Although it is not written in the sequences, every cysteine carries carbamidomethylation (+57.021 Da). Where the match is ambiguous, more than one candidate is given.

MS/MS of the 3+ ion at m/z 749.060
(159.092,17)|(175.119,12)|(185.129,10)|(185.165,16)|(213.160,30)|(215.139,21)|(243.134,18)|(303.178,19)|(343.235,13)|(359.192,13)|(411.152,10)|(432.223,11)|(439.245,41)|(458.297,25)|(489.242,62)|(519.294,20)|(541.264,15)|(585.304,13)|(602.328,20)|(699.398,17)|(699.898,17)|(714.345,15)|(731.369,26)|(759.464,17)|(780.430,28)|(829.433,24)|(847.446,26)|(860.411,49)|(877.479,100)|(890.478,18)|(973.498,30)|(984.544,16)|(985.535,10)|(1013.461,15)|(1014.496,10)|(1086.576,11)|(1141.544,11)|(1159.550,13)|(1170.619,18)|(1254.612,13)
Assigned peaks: y1+ +R = 175.119, y2+ +Q = 303.178, y3+ +E = 432.223, y4+ +G = 489.242, y5+ +L = 602.328, y6+ +E = 731.369, y7+ +E = 860.411, y8+ +I = 973.498, y9+ +I = 1086.576, b2+ +IA = 185.129, b11+ = 1159.550, y5-NH3+ = 585.304, y6-NH3+ = 714.345, b11-H2O+ = 1141.544
Likeliest peptide: IATETDQIGTEIIEELGEQR
Est. probability: 0.90
Elemental formula: C94H157N25O38 | Intensity explained: 35% | Protein: Vesicle transport through interaction with t-SNAREs homolog 1B (Vti1b, O88384) | Location: 152-171 | Species: Mus musculus | Order not fixed by the main ion series: I1-A2, T3-E11
Probably mixed in: EIWGVEPSDLQIPPPNLPKD/3 at m/z 748.73, with b2+ = 243.134, y3+ = 359.192, y7+ = 780.430, y8+ = 877.479, b9+ = 1013.461

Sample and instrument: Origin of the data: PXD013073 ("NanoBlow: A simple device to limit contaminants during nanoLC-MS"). Organism(s): Mus musculus. The study tests a simple gas-curtain device (NanoBlow) that keeps contaminant ions out of the mass spectrometer inlet during nanoLC-MS. A mouse brain tryptic digest was injected repeatedly at two peptide loads to follow contaminant build-up and peptide identifications over many injections. For digestion, trypsin was used. MS/MS on Q Exactive, fragmentation by HCD.